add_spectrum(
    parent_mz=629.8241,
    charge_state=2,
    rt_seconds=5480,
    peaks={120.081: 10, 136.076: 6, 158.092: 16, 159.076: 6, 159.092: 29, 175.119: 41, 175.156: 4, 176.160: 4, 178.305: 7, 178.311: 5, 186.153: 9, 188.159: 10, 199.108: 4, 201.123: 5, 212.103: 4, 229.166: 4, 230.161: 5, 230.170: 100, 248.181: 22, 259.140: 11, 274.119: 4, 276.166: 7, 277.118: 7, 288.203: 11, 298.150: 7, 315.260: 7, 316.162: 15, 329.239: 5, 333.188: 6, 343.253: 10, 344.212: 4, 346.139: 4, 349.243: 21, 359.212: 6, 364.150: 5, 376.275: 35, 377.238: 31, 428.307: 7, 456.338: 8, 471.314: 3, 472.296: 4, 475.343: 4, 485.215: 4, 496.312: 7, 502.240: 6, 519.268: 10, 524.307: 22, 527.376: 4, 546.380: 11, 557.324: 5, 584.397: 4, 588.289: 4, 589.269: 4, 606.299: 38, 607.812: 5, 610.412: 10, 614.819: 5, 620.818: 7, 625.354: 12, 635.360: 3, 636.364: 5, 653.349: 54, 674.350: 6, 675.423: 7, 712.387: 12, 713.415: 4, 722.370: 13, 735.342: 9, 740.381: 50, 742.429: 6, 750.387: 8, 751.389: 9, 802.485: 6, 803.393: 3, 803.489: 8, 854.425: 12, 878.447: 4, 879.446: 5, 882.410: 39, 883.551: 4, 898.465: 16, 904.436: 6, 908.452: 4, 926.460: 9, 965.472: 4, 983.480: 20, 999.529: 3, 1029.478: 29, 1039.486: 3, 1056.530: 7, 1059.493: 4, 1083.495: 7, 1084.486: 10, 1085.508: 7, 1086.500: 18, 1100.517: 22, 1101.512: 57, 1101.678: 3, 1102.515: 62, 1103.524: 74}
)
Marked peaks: 175.12 -> y1; 276.17 -> y2; 333.19 -> y3; 519.27 -> y4; 606.30 -> y5; 735.34 -> y6; 882.41 -> y7; 377.24 -> b1; 524.31 -> b2; 653.35 -> b3; 740.38 -> b4; 926.46 -> b5; 983.48 -> b6; 158.09 -> y1-NH3; 259.14 -> y2-NH3; 316.16 -> y3-NH3; 502.24 -> y4-NH3; 588.29 -> y5-H2O; 589.27 -> y5-NH3; 722.37 -> b4-H2O; 908.45 -> b5-H2O; 965.47 -> b6-H2O; 349.24 -> a1; 496.31 -> a2; 625.35 -> a3; 712.39 -> a4; 898.47 -> a5; 620.82 -> precursor-H2O++; 346.14 -> int. FES-H2O; 364.15 -> int. FES; 120.08 -> imm(F); 159.09 -> imm(W); 230.17 -> cleaved tag
Putative peptide: (+229.16)-FFESWGTR
How sure: 99%
PTMs: a TMT 6/10/11-plex tag on the N-terminus
Chemical formula: C57[13C]4H84N13[15N]O15
Calculated monoisotopic mass: 1257.6345 Da
Precursor error: -0.7 ppm
Bond coverage: 7 of 7
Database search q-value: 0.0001
Organism: Mus musculus
Measured neutral mass: 1257.634 Da

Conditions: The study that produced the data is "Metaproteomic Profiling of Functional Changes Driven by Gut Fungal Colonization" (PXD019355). The sample was prepared from Mus musculus. Digestion of the proteins employed trypsin. Instrument used: Orbitrap Fusion Lumos. Fragmentation used: HCD.